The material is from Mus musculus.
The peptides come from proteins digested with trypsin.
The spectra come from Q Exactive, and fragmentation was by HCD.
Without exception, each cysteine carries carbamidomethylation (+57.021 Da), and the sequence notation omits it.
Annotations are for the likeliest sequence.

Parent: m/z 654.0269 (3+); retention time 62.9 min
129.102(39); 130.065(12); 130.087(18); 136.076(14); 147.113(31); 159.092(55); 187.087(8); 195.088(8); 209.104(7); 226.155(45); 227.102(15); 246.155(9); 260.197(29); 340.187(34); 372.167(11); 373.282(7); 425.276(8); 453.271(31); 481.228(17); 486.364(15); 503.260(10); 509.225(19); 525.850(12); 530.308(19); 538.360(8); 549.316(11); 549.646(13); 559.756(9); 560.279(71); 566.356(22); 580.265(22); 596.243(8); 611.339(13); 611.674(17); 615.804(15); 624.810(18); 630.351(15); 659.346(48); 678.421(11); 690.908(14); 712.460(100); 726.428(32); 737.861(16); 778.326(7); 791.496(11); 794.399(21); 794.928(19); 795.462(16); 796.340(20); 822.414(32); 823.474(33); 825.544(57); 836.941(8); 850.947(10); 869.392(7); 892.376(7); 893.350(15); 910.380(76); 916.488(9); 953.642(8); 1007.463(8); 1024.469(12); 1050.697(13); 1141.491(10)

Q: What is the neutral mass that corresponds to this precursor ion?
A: Computed: 1959.059 Da. Method: (m/z − 1.00728) × 3.

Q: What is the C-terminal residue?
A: K, that is, lysine.

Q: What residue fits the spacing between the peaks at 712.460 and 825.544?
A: The two peaks differ by 113.084; this matches leucine or isoleucine (L/I), residue mass 113.084.

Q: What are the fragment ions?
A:
  129.10 y1-H2O
  130.09 y1-NH3
  147.11 y1
  159.09 immonium W
  195.09 internal GH
  209.10 internal HA
  226.16 internal PK
  227.10 internal PE
  260.20 y2
  340.19 internal LPE
  372.17 b4
  373.28 y3
  453.27 internal LPEL
  481.23 a5
  486.36 y4
  509.23 b5
  525.85 y9^2
  549.32 y15^3
  549.65 y15^3+i
  559.76 b11-NH3^2
  566.36 internal PELLL
  580.27 b6
  611.34 y16^3
  611.67 y16^3+i
  615.80 b12-H2O^2
  624.81 b12^2
  630.35 y17^3
  678.42 internal PKLPEL
  690.91 y12^2
  712.46 y6
  726.43 y13^2
  737.86 b14^2
  778.33 b8-H2O
  794.40 b15^2
  796.34 b8
  823.47 y15^2
  825.54 y7
  850.95 b16^2
  892.38 b9-H2O
  893.35 b9-NH3
  910.38 b9
  953.64 y8
  1050.70 y9

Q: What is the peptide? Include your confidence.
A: AGWGHASENPKLPELLLK (confidence 99%)